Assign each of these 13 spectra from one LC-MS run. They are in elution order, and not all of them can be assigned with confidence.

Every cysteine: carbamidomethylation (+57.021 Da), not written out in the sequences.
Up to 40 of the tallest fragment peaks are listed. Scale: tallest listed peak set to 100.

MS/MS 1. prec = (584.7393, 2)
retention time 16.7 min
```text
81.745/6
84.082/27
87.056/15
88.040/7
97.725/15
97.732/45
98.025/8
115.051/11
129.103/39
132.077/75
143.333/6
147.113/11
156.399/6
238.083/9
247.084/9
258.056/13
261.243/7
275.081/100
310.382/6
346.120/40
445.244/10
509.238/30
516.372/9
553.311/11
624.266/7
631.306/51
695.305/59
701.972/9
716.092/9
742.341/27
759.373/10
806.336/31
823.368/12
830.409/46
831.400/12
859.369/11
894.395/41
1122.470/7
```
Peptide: NCAQGEGSM(ox)AK
Confidence in the match: 0.99
Marked peaks:
```text
81.745/6 <unknown>
84.082/27 <imm. K-NH3>
87.056/15 <a1>
88.040/7 <unknown>
97.725/15 <unknown>
97.732/45 <unknown>
98.025/8 <unknown>
115.051/11 <unknown>
129.103/39 <y1-H2O>
132.077/75 <unknown>
143.333/6 <unknown>
147.113/11 <y1>
156.399/6 <unknown>
238.083/9 <unknown>
247.084/9 <a2>
258.056/13 <b2-NH3>
261.243/7 <unknown>
275.081/100 <b2>
310.382/6 <unknown>
346.120/40 <b3>
445.244/10 <y5-CH4SO>
509.238/30 <y5>
516.372/9 <unknown>
553.311/11 <unknown>
624.266/7 <unknown>
631.306/51 <y7-CH4SO>
695.305/59 <y7>
701.972/9 <unknown>
716.092/9 <unknown>
742.341/27 <unknown>
759.373/10 <unknown>
806.336/31 <y8-NH3>
823.368/12 <y8>
830.409/46 <unknown>
831.400/12 <unknown>
859.369/11 <unknown>
894.395/41 <y9>
1122.470/7 <unknown>
```

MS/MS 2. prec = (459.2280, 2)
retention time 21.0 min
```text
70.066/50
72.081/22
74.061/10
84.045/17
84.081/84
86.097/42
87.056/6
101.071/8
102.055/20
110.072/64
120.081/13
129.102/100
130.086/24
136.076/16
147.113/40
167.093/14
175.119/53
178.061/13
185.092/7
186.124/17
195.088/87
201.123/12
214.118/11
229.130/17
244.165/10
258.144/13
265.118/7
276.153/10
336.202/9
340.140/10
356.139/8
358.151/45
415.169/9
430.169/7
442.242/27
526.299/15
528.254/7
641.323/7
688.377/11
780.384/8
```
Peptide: HGGYLNEK
Confidence in the match: 0.98
Marked peaks:
```text
70.066/50 <unknown>
72.081/22 <unknown>
74.061/10 <unknown>
84.045/17 <imm. E-H2O>
84.081/84 <imm. K-NH3>
86.097/42 <imm. L/I>
87.056/6 <imm. N>
101.071/8 <unknown>
102.055/20 <imm. E>
110.072/64 <imm. H>
120.081/13 <unknown>
129.102/100 <y1-H2O>
130.086/24 <y1-NH3>
136.076/16 <imm. Y>
147.113/40 <y1>
167.093/14 <a2>
175.119/53 <unknown>
178.061/13 <unknown>
185.092/7 <unknown>
186.124/17 <unknown>
195.088/87 <b2>
201.123/12 <unknown>
214.118/11 <unknown>
229.130/17 <unknown>
244.165/10 <unknown>
258.144/13 <y2-H2O>
265.118/7 <unknown>
276.153/10 <y2>
336.202/9 <unknown>
340.140/10 <unknown>
356.139/8 <unknown>
358.151/45 <unknown>
415.169/9 <b4>
430.169/7 <unknown>
442.242/27 <unknown>
526.299/15 <unknown>
528.254/7 <b5>
641.323/7 <unknown>
688.377/11 <unknown>
780.384/8 <y7>
```

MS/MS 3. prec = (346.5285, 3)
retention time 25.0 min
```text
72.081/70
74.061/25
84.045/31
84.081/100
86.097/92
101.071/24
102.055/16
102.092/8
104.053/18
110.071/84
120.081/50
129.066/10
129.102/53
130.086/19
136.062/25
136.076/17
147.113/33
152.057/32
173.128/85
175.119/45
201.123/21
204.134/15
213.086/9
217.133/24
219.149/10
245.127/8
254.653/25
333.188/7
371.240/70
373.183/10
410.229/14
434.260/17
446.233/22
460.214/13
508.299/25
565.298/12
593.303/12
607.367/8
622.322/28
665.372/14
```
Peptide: TVETVHPVR
Confidence in the match: 0.99
Marked peaks:
```text
72.081/70 <imm. V>
74.061/25 <a1>
84.045/31 <imm. E-H2O>
84.081/100 <unknown>
86.097/92 <unknown>
101.071/24 <unknown>
102.055/16 <imm. E>
102.092/8 <unknown>
104.053/18 <unknown>
110.071/84 <imm. H>
120.081/50 <unknown>
129.066/10 <unknown>
129.102/53 <unknown>
130.086/19 <unknown>
136.062/25 <unknown>
136.076/17 <unknown>
147.113/33 <unknown>
152.057/32 <unknown>
173.128/85 <a2>
175.119/45 <y1>
201.123/21 <b2>
204.134/15 <unknown>
213.086/9 <unknown>
217.133/24 <unknown>
219.149/10 <unknown>
245.127/8 <unknown>
254.653/25 <y4++>
333.188/7 <unknown>
371.240/70 <y3>
373.183/10 <unknown>
410.229/14 <y7-H2O++>
434.260/17 <unknown>
446.233/22 <unknown>
460.214/13 <unknown>
508.299/25 <y4>
565.298/12 <unknown>
593.303/12 <unknown>
607.367/8 <y5>
622.322/28 <unknown>
665.372/14 <unknown>
```

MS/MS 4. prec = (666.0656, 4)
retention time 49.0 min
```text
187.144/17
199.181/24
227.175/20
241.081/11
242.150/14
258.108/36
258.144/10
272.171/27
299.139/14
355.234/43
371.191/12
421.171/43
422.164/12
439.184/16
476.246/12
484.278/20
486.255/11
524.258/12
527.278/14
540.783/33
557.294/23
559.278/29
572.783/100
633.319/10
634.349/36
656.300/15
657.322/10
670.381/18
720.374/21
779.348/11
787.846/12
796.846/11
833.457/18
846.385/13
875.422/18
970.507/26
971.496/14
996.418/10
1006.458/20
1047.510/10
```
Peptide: KEDIAINGEVEGKEEEEQETQEK
Confidence in the match: 0.90
Marked peaks:
```text
187.144/17 <unknown>
199.181/24 <unknown>
227.175/20 <unknown>
241.081/11 <unknown>
242.150/14 <unknown>
258.108/36 <unknown>
258.144/10 <b2>
272.171/27 <unknown>
299.139/14 <unknown>
355.234/43 <unknown>
371.191/12 <unknown>
421.171/43 <unknown>
422.164/12 <unknown>
439.184/16 <unknown>
476.246/12 <unknown>
484.278/20 <unknown>
486.255/11 <b4>
524.258/12 <unknown>
527.278/14 <unknown>
540.783/33 <unknown>
557.294/23 <b5>
559.278/29 <unknown>
572.783/100 <unknown>
633.319/10 <unknown>
634.349/36 <unknown>
656.300/15 <unknown>
657.322/10 <unknown>
670.381/18 <b6>
720.374/21 <unknown>
779.348/11 <unknown>
787.846/12 <y13-H2O++>
796.846/11 <y13++>
833.457/18 <unknown>
846.385/13 <y14++>
875.422/18 <unknown>
970.507/26 <unknown>
971.496/14 <unknown>
996.418/10 <y17++>
1006.458/20 <unknown>
1047.510/10 <unknown>
```
Likely also present: TIM(ox)HLMINNTK, charge 2, m/z 666.35; its peaks: y4 476.246, y6 720.374, y7 833.457, y8 970.507

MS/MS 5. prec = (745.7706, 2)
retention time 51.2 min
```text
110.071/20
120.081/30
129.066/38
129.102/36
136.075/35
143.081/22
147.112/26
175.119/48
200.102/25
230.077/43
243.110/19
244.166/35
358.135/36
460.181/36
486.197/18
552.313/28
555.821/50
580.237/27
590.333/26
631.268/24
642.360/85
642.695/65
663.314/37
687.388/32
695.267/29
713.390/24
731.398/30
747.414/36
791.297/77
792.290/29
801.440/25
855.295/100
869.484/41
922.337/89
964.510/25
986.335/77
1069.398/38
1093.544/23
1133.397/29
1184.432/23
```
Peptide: GANDFMCDEM(ox)ER
Confidence in the match: 0.99
Marked peaks:
```text
110.071/20 <unknown>
120.081/30 <imm. F>
129.066/38 <b2>
129.102/36 <unknown>
136.075/35 <unknown>
143.081/22 <unknown>
147.112/26 <unknown>
175.119/48 <y1>
200.102/25 <unknown>
230.077/43 <unknown>
243.110/19 <b3>
244.166/35 <unknown>
358.135/36 <b4>
460.181/36 <unknown>
486.197/18 <unknown>
552.313/28 <unknown>
555.821/50 <unknown>
580.237/27 <y4>
590.333/26 <unknown>
631.268/24 <y5-CH4SO>
642.360/85 <unknown>
642.695/65 <unknown>
663.314/37 <unknown>
687.388/32 <unknown>
695.267/29 <y5>
713.390/24 <unknown>
731.398/30 <unknown>
747.414/36 <unknown>
791.297/77 <y6-CH4SO>
792.290/29 <unknown>
801.440/25 <unknown>
855.295/100 <y6>
869.484/41 <unknown>
922.337/89 <y7-CH4SO>
964.510/25 <unknown>
986.335/77 <y7>
1069.398/38 <y8-CH4SO>
1093.544/23 <unknown>
1133.397/29 <y8>
1184.432/23 <y9-CH4SO>
```

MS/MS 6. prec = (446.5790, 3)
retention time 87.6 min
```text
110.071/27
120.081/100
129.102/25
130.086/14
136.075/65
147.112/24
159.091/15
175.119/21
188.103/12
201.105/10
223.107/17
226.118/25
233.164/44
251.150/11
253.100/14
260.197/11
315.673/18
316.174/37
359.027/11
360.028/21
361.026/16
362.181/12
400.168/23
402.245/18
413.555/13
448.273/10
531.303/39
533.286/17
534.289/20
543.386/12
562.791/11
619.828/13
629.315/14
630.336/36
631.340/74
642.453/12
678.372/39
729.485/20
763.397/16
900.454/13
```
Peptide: VPQIHWELSTK
Confidence in the match: 0.99
Marked peaks:
```text
110.071/27 <imm. H>
120.081/100 <unknown>
129.102/25 <y1-H2O>
130.086/14 <y1-NH3>
136.075/65 <unknown>
147.112/24 <y1>
159.091/15 <imm. W>
175.119/21 <unknown>
188.103/12 <unknown>
201.105/10 <unknown>
223.107/17 <unknown>
226.118/25 <unknown>
233.164/44 <unknown>
251.150/11 <unknown>
253.100/14 <unknown>
260.197/11 <unknown>
315.673/18 <unknown>
316.174/37 <unknown>
359.027/11 <unknown>
360.028/21 <unknown>
361.026/16 <unknown>
362.181/12 <unknown>
400.168/23 <unknown>
402.245/18 <unknown>
413.555/13 <y10+++>
448.273/10 <y4>
531.303/39 <unknown>
533.286/17 <unknown>
534.289/20 <unknown>
543.386/12 <unknown>
562.791/11 <y9-NH3++>
619.828/13 <y10++>
629.315/14 <unknown>
630.336/36 <unknown>
631.340/74 <unknown>
642.453/12 <unknown>
678.372/39 <unknown>
729.485/20 <unknown>
763.397/16 <y6>
900.454/13 <y7>
```

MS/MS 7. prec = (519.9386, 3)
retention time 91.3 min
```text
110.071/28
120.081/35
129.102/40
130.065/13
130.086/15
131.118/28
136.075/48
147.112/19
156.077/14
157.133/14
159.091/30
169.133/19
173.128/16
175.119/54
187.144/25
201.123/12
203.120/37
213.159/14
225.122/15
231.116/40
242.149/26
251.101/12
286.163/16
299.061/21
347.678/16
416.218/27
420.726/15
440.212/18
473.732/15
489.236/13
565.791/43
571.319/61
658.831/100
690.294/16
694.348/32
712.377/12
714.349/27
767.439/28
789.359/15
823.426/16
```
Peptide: LQWAIDEEELRR
Confidence in the match: 0.90
Marked peaks:
```text
110.071/28 <unknown>
120.081/35 <unknown>
129.102/40 <unknown>
130.065/13 <unknown>
130.086/15 <unknown>
131.118/28 <unknown>
136.075/48 <unknown>
147.112/19 <unknown>
156.077/14 <unknown>
157.133/14 <unknown>
159.091/30 <imm. W>
169.133/19 <unknown>
173.128/16 <unknown>
175.119/54 <y1>
187.144/25 <unknown>
201.123/12 <unknown>
203.120/37 <unknown>
213.159/14 <unknown>
225.122/15 <b2-NH3>
231.116/40 <unknown>
242.149/26 <b2>
251.101/12 <unknown>
286.163/16 <unknown>
299.061/21 <unknown>
347.678/16 <unknown>
416.218/27 <y6++>
420.726/15 <unknown>
440.212/18 <unknown>
473.732/15 <y7++>
489.236/13 <unknown>
565.791/43 <y9++>
571.319/61 <unknown>
658.831/100 <y10++>
690.294/16 <unknown>
694.348/32 <unknown>
712.377/12 <unknown>
714.349/27 <y11-NH3++>
767.439/28 <unknown>
789.359/15 <unknown>
823.426/16 <unknown>
```

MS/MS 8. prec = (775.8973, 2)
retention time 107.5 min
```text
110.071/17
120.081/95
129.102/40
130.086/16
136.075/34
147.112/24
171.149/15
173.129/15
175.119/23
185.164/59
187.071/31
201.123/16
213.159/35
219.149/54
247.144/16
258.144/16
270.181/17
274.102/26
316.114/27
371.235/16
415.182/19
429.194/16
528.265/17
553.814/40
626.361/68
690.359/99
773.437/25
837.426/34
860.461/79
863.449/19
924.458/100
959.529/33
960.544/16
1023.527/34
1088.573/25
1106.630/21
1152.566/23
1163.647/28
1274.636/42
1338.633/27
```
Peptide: VLGEEVSFPLTM(ox)GR
Confidence in the match: 0.99
Marked peaks:
```text
110.071/17 <unknown>
120.081/95 <imm. F>
129.102/40 <unknown>
130.086/16 <unknown>
136.075/34 <unknown>
147.112/24 <unknown>
171.149/15 <unknown>
173.129/15 <unknown>
175.119/23 <y1>
185.164/59 <a2>
187.071/31 <int. GE>
201.123/16 <unknown>
213.159/35 <b2>
219.149/54 <unknown>
247.144/16 <unknown>
258.144/16 <unknown>
270.181/17 <b3>
274.102/26 <unknown>
316.114/27 <int. GEE>
371.235/16 <unknown>
415.182/19 <int. GEEV>
429.194/16 <int. LGEE>
528.265/17 <b5>
553.814/40 <unknown>
626.361/68 <y6-CH4SO>
690.359/99 <y6>
773.437/25 <unknown>
837.426/34 <y7>
860.461/79 <y8-CH4SO>
863.449/19 <unknown>
924.458/100 <y8>
959.529/33 <y9-CH4SO>
960.544/16 <unknown>
1023.527/34 <y9>
1088.573/25 <y10-CH4SO>
1106.630/21 <unknown>
1152.566/23 <y10>
1163.647/28 <unknown>
1274.636/42 <y12-CH4SO>
1338.633/27 <y12>
```

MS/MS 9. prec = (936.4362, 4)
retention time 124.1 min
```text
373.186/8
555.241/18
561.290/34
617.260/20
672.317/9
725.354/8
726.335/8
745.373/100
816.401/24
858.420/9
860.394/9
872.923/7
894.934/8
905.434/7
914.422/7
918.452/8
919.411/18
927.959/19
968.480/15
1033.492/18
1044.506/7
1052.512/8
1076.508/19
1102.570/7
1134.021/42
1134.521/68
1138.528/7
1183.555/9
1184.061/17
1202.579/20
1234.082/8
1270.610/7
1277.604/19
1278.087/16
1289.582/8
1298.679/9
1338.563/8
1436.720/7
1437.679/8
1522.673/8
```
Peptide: ELNSEVASETESTVDSEFSRPQFEDLAPSPTSEK
Confidence in the match: 0.90
Marked peaks:
```text
373.186/8 <y7++>
555.241/18 <b5-H2O>
561.290/34 <y5>
617.260/20 <unknown>
672.317/9 <b6>
725.354/8 <b7-H2O>
726.335/8 <b7-NH3>
745.373/100 <y7>
816.401/24 <y8>
858.420/9 <unknown>
860.394/9 <unknown>
872.923/7 <unknown>
894.934/8 <y16++>
905.434/7 <unknown>
914.422/7 <unknown>
918.452/8 <unknown>
919.411/18 <unknown>
927.959/19 <unknown>
968.480/15 <y17++>
1033.492/18 <unknown>
1044.506/7 <y10>
1052.512/8 <unknown>
1076.508/19 <y19++>
1102.570/7 <unknown>
1134.021/42 <y20++>
1134.521/68 <y20++ isotope>
1138.528/7 <unknown>
1183.555/9 <y21++>
1184.061/17 <y21++ isotope>
1202.579/20 <unknown>
1234.082/8 <y22++>
1270.610/7 <unknown>
1277.604/19 <y23++>
1278.087/16 <unknown>
1289.582/8 <unknown>
1298.679/9 <unknown>
1338.563/8 <unknown>
1436.720/7 <unknown>
1437.679/8 <unknown>
1522.673/8 <unknown>
```

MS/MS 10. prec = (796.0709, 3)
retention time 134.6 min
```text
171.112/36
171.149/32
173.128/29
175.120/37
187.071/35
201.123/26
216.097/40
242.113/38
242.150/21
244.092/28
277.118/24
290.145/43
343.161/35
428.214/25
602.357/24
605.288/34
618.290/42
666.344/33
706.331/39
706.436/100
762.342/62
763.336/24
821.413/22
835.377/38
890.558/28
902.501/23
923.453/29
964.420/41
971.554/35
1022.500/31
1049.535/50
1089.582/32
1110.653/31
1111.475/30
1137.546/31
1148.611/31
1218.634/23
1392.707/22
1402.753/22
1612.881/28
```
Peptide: LGEQLGFEFFETSAKDNINVK
Confidence in the match: 0.90
Marked peaks:
```text
171.112/36 <b2>
171.149/32 <unknown>
173.128/29 <unknown>
175.120/37 <unknown>
187.071/35 <unknown>
201.123/26 <unknown>
216.097/40 <unknown>
242.113/38 <unknown>
242.150/21 <unknown>
244.092/28 <unknown>
277.118/24 <unknown>
290.145/43 <unknown>
343.161/35 <unknown>
428.214/25 <b4>
602.357/24 <unknown>
605.288/34 <unknown>
618.290/42 <unknown>
666.344/33 <unknown>
706.331/39 <unknown>
706.436/100 <unknown>
762.342/62 <unknown>
763.336/24 <unknown>
821.413/22 <y14++>
835.377/38 <unknown>
890.558/28 <unknown>
902.501/23 <unknown>
923.453/29 <y16++>
964.420/41 <unknown>
971.554/35 <unknown>
1022.500/31 <unknown>
1049.535/50 <unknown>
1089.582/32 <y10>
1110.653/31 <unknown>
1111.475/30 <unknown>
1137.546/31 <unknown>
1148.611/31 <unknown>
1218.634/23 <y11>
1392.707/22 <unknown>
1402.753/22 <unknown>
1612.881/28 <unknown>
```

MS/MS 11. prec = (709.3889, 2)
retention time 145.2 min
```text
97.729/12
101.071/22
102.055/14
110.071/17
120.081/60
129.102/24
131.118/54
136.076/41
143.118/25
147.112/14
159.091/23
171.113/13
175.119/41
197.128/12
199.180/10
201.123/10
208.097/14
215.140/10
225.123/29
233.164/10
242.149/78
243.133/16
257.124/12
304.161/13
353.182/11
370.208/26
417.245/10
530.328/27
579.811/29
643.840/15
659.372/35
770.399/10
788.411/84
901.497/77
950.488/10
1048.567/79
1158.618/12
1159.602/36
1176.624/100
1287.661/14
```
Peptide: LQQFIEELLER
Confidence in the match: 0.99
Marked peaks:
```text
97.729/12 <unknown>
101.071/22 <imm. Q>
102.055/14 <imm. E>
110.071/17 <unknown>
120.081/60 <imm. F>
129.102/24 <unknown>
131.118/54 <unknown>
136.076/41 <unknown>
143.118/25 <unknown>
147.112/14 <unknown>
159.091/23 <unknown>
171.113/13 <unknown>
175.119/41 <y1>
197.128/12 <unknown>
199.180/10 <unknown>
201.123/10 <unknown>
208.097/14 <unknown>
215.140/10 <int. IE-CO>
225.123/29 <b2-NH3>
233.164/10 <unknown>
242.149/78 <b2>
243.133/16 <int. IE>
257.124/12 <int. QQ>
304.161/13 <y2>
353.182/11 <b3-NH3>
370.208/26 <b3>
417.245/10 <y3>
530.328/27 <y4>
579.811/29 <y9-H2O++>
643.840/15 <y10-H2O++>
659.372/35 <y5>
770.399/10 <y6-H2O>
788.411/84 <y6>
901.497/77 <y7>
950.488/10 <unknown>
1048.567/79 <y8>
1158.618/12 <y9-H2O>
1159.602/36 <y9-NH3>
1176.624/100 <y9>
1287.661/14 <y10-NH3>
```

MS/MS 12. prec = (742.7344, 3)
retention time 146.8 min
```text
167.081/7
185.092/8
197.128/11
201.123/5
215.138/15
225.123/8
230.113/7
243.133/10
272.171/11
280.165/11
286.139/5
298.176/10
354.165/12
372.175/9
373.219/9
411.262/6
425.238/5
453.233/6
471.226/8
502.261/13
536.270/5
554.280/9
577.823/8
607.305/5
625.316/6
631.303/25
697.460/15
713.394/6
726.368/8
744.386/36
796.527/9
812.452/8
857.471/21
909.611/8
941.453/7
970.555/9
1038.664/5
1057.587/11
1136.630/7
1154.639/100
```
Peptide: EIEVTATQSIPSLLLEETPR
Confidence in the match: 0.99
Marked peaks:
```text
167.081/7 <int. PS-H2O>
185.092/8 <int. PS>
197.128/11 <unknown>
201.123/5 <int. VT>
215.138/15 <a2>
225.123/8 <b2-H2O>
230.113/7 <int. TQ>
243.133/10 <b2>
272.171/11 <y2>
280.165/11 <int. SIP-H2O>
286.139/5 <unknown>
298.176/10 <int. SIP>
354.165/12 <b3-H2O>
372.175/9 <b3>
373.219/9 <y3>
411.262/6 <int. IPSL>
425.238/5 <unknown>
453.233/6 <b4-H2O>
471.226/8 <unknown>
502.261/13 <y4>
536.270/5 <unknown>
554.280/9 <b5-H2O>
577.823/8 <y10++>
607.305/5 <unknown>
625.316/6 <b6-H2O>
631.303/25 <y5>
697.460/15 <unknown>
713.394/6 <unknown>
726.368/8 <b7-H2O>
744.386/36 <unknown>
796.527/9 <unknown>
812.452/8 <unknown>
857.471/21 <y7>
909.611/8 <unknown>
941.453/7 <b9-H2O>
970.555/9 <y8>
1038.664/5 <unknown>
1057.587/11 <y9>
1136.630/7 <y10-H2O>
1154.639/100 <y10>
```

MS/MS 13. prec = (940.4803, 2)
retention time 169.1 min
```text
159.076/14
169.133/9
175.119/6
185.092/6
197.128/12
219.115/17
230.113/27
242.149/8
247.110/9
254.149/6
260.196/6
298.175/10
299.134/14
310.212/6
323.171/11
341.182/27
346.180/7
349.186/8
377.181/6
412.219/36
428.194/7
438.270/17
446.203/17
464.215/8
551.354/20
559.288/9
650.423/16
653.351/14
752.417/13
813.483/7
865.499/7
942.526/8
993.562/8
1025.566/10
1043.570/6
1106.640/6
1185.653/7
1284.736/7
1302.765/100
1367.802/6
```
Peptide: M(ox)VVDAVM(ox)MLDELLQLK
Confidence in the match: 0.35
Also possible: M(ox)VVDAVMM(ox)LDELLQLK (prob. 0.25)
Positional isomers that this scan does not fully resolve.
Marked peaks, assuming the first:
```text
159.076/14 <unknown>
169.133/9 <unknown>
175.119/6 <unknown>
185.092/6 <unknown>
197.128/12 <unknown>
219.115/17 <a2>
230.113/27 <unknown>
242.149/8 <unknown>
247.110/9 <b2>
254.149/6 <unknown>
260.196/6 <y2>
298.175/10 <unknown>
299.134/14 <unknown>
310.212/6 <unknown>
323.171/11 <unknown>
341.182/27 <unknown>
346.180/7 <b3>
349.186/8 <unknown>
377.181/6 <unknown>
412.219/36 <unknown>
428.194/7 <unknown>
438.270/17 <unknown>
446.203/17 <unknown>
464.215/8 <unknown>
551.354/20 <unknown>
559.288/9 <unknown>
650.423/16 <unknown>
653.351/14 <unknown>
752.417/13 <unknown>
813.483/7 <unknown>
865.499/7 <unknown>
942.526/8 <unknown>
993.562/8 <unknown>
1025.566/10 <unknown>
1043.570/6 <unknown>
1106.640/6 <unknown>
1185.653/7 <y10-CH4SO>
1284.736/7 <unknown>
1302.765/100 <unknown>
1367.802/6 <unknown>
```
Likely also present: TGAFSIPVIQIVYETLK, charge 2, m/z 940.03; its peaks: b2 159.076, b3 230.113, b4 377.181, b5 464.215, y5 653.351, y6 752.417, y7 865.499, y8 993.562, y9 1106.640, y11 1302.765

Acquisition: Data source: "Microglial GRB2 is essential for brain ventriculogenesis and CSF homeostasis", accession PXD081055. This one is from Mus musculus. The study asks how loss of the adaptor protein GRB2 in microglia affects brain development and cerebrospinal fluid homeostasis. Whole brains from control (Grb2 fl/fl) mice and hydrocephalic mice with microglia-specific Grb2 deletion (Cx3cr1-Cre Grb2 fl/fl) were compared by label-free proteomics. The sample: material: whole brain; genotype: microglia-specific Grb2 knockout (Cx3cr1-Cre Grb2 fl/fl); health: hydrocephalus. The peptides result from digestion with trypsin. Acquisition details: instrument Q Exactive Plus, fragmentation HCD.